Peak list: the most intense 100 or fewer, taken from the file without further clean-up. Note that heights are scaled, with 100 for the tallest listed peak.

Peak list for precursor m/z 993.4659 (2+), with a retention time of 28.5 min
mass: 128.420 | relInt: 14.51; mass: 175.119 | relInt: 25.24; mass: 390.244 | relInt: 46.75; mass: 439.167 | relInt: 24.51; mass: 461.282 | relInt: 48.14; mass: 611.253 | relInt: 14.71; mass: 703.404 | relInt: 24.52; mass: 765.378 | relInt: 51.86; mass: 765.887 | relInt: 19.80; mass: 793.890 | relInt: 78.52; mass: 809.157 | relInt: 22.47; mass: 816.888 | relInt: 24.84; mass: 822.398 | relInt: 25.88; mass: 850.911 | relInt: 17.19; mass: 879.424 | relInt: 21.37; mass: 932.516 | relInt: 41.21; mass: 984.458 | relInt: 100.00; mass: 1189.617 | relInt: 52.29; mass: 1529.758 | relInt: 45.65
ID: GGGGGGGGPGGEQETQELASKR (very high)
Molecular formula: C78H128N28O33
Share of listed intensity explained: 88%
Bond coverage: 12 of 21
Protein match: Transcriptional regulator protein Pur-beta (Purb, O35295)
Location: 29-50
Identified fragments: 175.119 is y1, 390.244 is y3, 439.167 is b8-H2O, 461.282 is y4, 611.253 is b10, 703.404 is y6, 765.378 is y14++, 793.890 is y15++, 822.398 is y16++, 850.911 is y17++, 879.424 is y18++, 932.516 is y8, 984.458 is precursor-H2O++, 1189.617 is y10, 1529.758 is y14

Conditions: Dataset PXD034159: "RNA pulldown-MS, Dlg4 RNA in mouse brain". Sample: Mus musculus. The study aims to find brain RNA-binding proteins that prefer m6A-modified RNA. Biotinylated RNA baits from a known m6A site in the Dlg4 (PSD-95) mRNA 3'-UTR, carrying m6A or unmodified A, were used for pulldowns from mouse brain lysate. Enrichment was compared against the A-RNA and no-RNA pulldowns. Sample conditions: material: brain lysate; extract: RNA pulldown eluate (biotin elution). The digestion used trypsin. Data acquired on Q Exactive HF.